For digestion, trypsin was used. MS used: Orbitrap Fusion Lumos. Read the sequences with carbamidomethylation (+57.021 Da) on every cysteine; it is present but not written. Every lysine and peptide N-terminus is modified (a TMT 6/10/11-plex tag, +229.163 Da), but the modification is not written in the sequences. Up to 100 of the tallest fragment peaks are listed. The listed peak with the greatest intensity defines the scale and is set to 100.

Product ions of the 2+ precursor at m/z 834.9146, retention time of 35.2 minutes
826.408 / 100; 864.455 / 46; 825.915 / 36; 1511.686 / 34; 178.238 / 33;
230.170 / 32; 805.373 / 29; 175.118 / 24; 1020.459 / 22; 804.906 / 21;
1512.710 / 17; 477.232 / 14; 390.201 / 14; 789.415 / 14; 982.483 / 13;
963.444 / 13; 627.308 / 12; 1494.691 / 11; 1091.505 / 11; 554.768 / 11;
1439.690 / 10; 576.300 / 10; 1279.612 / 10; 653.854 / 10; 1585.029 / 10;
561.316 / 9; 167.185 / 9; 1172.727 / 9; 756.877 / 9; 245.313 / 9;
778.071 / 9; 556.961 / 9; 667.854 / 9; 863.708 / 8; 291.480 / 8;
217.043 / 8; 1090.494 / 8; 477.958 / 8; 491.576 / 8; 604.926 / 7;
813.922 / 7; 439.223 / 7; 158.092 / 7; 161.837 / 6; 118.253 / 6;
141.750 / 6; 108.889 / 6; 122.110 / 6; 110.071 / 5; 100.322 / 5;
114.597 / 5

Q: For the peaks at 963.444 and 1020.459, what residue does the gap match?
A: The match is glycine (G): gap 57.015, residue mass 57.021.

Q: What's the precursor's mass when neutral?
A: The expression (m/z − 1.00728) × 2 evaluates to 1667.815 Da.

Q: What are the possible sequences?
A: CSVNDASGPITYR (99%)

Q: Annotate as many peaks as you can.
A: 175.118: y1, 439.223: y3, 864.455: y8, 1279.612: y12, 390.201: b1, 477.232: b2, 576.300: b3, 805.373: b5, 963.444: b7, 1020.459: b8, 1494.691: b12, 158.092: y1-17, 825.915: precursor-18^2, 826.408: precursor-17^2, 230.170: whole tag

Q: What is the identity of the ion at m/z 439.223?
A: The peak at m/z 439.223 is y3: the last 3 residues (TYR), charge 1+.

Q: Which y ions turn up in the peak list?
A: y1, y3, y8 and y12.

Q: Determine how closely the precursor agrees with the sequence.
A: m/z calculated: 834.9143. Resulting error: +0.4 ppm.